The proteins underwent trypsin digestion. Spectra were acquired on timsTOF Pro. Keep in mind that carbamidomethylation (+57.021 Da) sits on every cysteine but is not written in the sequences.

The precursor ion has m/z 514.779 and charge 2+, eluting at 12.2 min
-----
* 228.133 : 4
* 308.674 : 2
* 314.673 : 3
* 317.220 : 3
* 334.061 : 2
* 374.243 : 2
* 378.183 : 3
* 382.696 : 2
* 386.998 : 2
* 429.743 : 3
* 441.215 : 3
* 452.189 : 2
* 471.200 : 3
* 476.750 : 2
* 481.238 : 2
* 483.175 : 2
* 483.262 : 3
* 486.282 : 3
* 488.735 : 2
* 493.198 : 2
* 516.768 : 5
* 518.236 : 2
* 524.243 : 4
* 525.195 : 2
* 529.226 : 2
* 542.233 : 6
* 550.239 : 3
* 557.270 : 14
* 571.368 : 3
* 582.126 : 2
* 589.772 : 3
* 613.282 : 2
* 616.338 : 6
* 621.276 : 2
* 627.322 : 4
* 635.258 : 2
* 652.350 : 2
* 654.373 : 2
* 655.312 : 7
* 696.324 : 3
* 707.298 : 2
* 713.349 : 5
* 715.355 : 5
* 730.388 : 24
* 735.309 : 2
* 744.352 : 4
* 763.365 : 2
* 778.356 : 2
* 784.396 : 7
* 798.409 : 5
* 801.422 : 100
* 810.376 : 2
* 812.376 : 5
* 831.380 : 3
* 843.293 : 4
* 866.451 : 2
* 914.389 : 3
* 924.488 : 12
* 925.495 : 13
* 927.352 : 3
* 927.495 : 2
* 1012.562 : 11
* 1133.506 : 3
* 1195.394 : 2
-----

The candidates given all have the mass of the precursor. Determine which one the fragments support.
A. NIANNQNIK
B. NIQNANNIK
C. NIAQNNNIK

A
Matched b and y ions per candidate: 7 for A, 4 for B and 5 for C.

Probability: 95%
What each peak is: b2 = 228.133, y5 2+ = 308.674, y3 = 374.243, y5 = 616.338, a6 = 627.322, b6 = 655.312, y6-NH3 = 713.349, y6 = 730.388, y7-NH3 = 784.396, y7 = 801.422